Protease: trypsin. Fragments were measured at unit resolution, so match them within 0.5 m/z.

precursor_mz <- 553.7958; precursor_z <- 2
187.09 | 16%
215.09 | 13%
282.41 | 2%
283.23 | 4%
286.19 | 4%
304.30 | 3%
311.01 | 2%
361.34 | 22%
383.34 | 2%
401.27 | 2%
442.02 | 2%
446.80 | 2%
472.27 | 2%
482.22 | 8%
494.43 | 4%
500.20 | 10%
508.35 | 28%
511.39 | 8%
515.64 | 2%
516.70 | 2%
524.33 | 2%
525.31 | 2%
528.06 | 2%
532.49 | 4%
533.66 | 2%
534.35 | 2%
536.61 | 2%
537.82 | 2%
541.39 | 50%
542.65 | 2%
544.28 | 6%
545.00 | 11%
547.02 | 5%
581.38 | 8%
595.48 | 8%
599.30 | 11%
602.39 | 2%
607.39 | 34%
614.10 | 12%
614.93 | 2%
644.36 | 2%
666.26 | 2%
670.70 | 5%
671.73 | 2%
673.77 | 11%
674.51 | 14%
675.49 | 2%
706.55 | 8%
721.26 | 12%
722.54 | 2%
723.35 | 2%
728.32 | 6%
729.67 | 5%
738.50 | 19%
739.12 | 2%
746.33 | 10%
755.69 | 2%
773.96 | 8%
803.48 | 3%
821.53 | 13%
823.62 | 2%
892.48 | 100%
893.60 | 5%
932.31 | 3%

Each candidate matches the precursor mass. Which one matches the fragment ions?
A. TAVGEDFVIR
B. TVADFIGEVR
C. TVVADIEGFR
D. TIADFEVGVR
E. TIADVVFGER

Option E. Totals of matched b and y ions: 2 for A, 2 for B, 5 for C, 8 for D and 16 for E.

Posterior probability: 99%
What each peak is: 187.09 = a2, 215.09 = b2, 361.34 = y3, 383.34 = b4-H2O, 401.27 = b4, 446.80 = y8(2+), 482.22 = b5-H2O, 500.20 = b5, 508.35 = y4, 545.00 = parent-H2O(2+), 581.38 = b6-H2O, 599.30 = b6, 607.39 = y5, 706.55 = y6, 728.32 = b7-H2O, 746.33 = b7, 821.53 = y7, 892.48 = y8, 893.60 = y8 M+1